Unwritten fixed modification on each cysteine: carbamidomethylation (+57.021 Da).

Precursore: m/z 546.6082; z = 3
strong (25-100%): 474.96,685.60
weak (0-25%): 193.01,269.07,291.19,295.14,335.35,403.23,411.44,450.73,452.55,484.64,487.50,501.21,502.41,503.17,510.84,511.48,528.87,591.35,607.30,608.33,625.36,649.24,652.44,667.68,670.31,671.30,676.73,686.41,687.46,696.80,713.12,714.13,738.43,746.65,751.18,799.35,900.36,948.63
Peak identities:
- 670.31: y5
- 799.35: y6 +E
- 900.36: y7 +T
- 450.73: y7^2
- 685.60: y12^2
- 751.18: y13^2 +M
- 501.21: y13^3
- 269.07: b2 +HM
- 625.36: b6
- 738.43: b7 +L
- 484.64: b9^2 +TE
- 746.65: b13^2
- 607.30: b6-18
- 411.44: b8-18^2
- 671.30: y5+i
Candidate: HMPTGTLTESWLHK
Confidence in the match: secure
Lower-ranked matches: none found
Formula: C73H112N20O21S
Error: -0.2 ppm
Share of listed intensity explained: 49%
Cleavages seen: 7 of 13
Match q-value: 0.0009
Taxon: Trypanosoma cruzi
Residues whose order the peaks leave open: P3-T6, S10-H13

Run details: organism=Trypanosoma cruzi Dm28c. Recorded for this sample: strain: Dm28c; treatment: pull-down bait TcSub2. Protease for the digest: trypsin. Spectrometer: LTQ Orbitrap XL ETD. Fragment tolerance: 0.5 m/z.